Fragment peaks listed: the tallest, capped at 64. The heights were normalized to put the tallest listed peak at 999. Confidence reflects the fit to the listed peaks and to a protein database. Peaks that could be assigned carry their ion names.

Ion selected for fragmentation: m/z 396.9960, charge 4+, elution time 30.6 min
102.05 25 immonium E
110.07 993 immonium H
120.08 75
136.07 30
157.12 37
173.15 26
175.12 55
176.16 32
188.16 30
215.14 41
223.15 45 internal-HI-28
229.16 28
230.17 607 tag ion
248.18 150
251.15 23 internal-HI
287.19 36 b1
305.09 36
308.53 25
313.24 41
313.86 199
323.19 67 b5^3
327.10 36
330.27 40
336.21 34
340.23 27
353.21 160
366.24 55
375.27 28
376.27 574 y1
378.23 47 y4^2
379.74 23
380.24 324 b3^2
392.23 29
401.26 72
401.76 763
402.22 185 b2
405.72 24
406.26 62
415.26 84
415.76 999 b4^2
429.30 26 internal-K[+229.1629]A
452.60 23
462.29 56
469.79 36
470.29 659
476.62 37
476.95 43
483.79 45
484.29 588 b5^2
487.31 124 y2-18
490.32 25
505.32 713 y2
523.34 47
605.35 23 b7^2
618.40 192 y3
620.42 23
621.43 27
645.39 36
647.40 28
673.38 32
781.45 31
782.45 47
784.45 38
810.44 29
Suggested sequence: [+229.1629]-GDK[+229.1629]AHIEK[+229.1629] (firm, 99%)
Modifications: a TMT 6/10/11-plex tag on the N-terminus, a TMT 6/10/11-plex tag on K3 and a TMT 6/10/11-plex tag on K8; Chemical formula: C62[13C]12H124N15[15N]3O19; Explained intensity: 61%; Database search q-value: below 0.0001; Order taken from the database: none

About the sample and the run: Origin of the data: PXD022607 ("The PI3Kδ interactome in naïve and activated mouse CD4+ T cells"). Origin (species): Mus musculus. Streptavidin pull-down of p110δ-AviTag or control from lysates; in-gel trypsin digestion; TMT10plex labelling; high-pH reversed-phase fractionation; nLC-MS/MS on Q Exactive Plus with HCD. Sample details: material: CD4+ T cell blasts; extract: streptavidin affinity purification; mixed: p110δ-AviTag vs control pull-down, unstimulated vs TCR-stimulated. Enzymatic digestion was performed using trypsin. Acquired on Q Exactive Plus with HCD.